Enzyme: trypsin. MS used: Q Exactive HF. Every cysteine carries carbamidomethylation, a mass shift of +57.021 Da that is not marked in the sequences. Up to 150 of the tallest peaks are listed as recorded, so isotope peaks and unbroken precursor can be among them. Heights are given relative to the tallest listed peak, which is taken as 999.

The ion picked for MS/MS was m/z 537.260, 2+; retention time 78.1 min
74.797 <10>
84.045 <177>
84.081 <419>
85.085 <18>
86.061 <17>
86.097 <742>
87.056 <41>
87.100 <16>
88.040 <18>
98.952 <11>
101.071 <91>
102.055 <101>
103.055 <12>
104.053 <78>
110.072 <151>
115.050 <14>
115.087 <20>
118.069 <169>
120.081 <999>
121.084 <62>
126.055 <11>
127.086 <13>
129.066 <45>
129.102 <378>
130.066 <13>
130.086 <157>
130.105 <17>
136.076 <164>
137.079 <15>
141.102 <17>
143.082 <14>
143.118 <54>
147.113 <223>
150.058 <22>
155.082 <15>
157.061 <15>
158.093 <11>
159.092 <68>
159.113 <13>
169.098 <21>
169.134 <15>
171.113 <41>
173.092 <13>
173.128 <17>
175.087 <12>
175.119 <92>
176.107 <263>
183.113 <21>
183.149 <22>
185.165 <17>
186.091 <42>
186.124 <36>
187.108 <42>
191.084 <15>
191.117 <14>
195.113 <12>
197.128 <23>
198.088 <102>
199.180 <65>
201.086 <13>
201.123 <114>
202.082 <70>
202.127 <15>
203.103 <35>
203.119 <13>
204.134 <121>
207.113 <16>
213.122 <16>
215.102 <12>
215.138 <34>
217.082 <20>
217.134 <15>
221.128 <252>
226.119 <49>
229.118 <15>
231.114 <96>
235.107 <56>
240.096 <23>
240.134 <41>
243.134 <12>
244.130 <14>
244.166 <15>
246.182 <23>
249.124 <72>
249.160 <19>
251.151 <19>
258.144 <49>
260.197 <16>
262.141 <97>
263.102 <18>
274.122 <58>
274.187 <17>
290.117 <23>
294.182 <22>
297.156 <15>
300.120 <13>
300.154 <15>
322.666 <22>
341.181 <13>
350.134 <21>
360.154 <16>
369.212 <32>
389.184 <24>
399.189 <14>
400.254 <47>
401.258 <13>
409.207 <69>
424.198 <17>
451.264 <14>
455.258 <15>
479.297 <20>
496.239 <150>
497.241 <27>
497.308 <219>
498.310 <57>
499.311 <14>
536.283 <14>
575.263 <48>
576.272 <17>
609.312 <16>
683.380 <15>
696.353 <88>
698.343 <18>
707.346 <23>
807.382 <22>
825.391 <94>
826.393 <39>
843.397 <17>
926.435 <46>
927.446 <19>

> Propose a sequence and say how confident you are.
{"FTESISFDK": "high"}

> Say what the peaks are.
* 84.05 = Imm-E-18
* 84.08 = Imm-K-17
* 85.09 = Imm-K-17 M+1
* 86.10 = Imm-L/I
* 87.10 = Imm-L/I M+1
* 88.04 = Imm-D
* 102.06 = Imm-E
* 120.08 = Imm-F
* 121.08 = Imm-F M+1
* 129.10 = y1-18
* 130.09 = y1-17
* 130.11 = y1-18 M+1
* 147.11 = y1
* 173.13 = SI-28 internal
* 183.11 = SI-18 internal
* 201.12 = SI internal
* 202.13 = SI internal M+1
* 207.11 = SF-28 internal
* 217.08 = ES internal
* 221.13 = a2
* 231.11 = b2-18
* 235.11 = SF internal
* 244.13 = y2-18
* 249.12 = b2
* 262.14 = y2
* 263.10 = FD internal
* 350.13 = SFD internal
* 360.15 = b3-18
* 409.21 = y3
* 496.24 = y4
* 497.24 = y4 M+1
* 609.31 = y5
* 696.35 = y6
* 807.38 = y7-18
* 825.39 = y7
* 826.39 = y7 M+1
* 926.44 = y8
* 927.45 = y8 M+1

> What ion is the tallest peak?
The ion Imm-F gives the peak at m/z 120.081; it corresponds to the immonium ion of phenylalanine.

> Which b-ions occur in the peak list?
b2.

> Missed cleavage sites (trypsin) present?
No missed sites.

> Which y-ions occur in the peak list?
y1, y2, y3, y4, y5, y6, y7 and y8.